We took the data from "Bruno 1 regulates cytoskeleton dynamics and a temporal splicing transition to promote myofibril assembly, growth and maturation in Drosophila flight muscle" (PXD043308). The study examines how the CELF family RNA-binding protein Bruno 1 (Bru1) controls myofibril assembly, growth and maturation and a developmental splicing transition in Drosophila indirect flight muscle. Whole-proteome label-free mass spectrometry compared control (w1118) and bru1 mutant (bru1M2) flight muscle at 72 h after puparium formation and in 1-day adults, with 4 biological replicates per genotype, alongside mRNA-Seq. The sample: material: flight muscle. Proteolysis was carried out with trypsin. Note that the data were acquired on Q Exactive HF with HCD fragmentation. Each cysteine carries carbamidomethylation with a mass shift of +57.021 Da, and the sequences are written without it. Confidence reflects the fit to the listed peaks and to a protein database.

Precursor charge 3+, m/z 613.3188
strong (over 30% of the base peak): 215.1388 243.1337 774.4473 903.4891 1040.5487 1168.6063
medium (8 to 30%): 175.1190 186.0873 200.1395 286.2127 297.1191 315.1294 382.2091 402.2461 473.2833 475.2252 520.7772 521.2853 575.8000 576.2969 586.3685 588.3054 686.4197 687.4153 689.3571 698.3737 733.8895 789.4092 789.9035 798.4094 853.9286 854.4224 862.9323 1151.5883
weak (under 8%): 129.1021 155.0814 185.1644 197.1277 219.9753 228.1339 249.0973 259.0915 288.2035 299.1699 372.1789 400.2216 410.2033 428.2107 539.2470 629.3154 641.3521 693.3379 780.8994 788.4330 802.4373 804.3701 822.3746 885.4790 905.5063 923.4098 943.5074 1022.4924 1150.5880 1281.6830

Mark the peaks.
- 175.1190: y1
- 288.2035: y2
- 402.2461: y3
- 473.2833: y4
- 586.3685: y5
- 687.4153: y6
- 774.4473: y7
- 903.4891: y8
- 1040.5487: y9
- 520.7772: y9 2+
- 1168.6063: y10
- 1281.6830: y11
- 641.3521: y11 2+
- 698.3737: y12 2+
- 733.8895: y13 2+
- 862.9323: y15 2+
- 243.1337: b2
- 372.1789: b3
- 885.4790: y8-H2O
- 1150.5880: y10-H2O
- 1151.5883: y10-NH3
- 575.8000: y10-H2O 2+
- 576.2969: y10-NH3 2+
- 789.4092: y14-H2O 2+
- 789.9035: y14-NH3 2+
- 853.9286: y15-H2O 2+
- 854.4224: y15-NH3 2+
- 539.2470: b5-H2O
- 215.1388: a2
- 186.0873: int. AN
- 200.1395: int. NI-CO
- 228.1339: int. NI
- 259.0915: int. EE
- 297.1191: int. EAN-H2O
- 299.1699: int. ANI
- 315.1294: int. EAN
- 400.2216: int. TLAN
- 428.2107: int. EANI

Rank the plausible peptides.
  LEEANIQHESTLANLR (99%)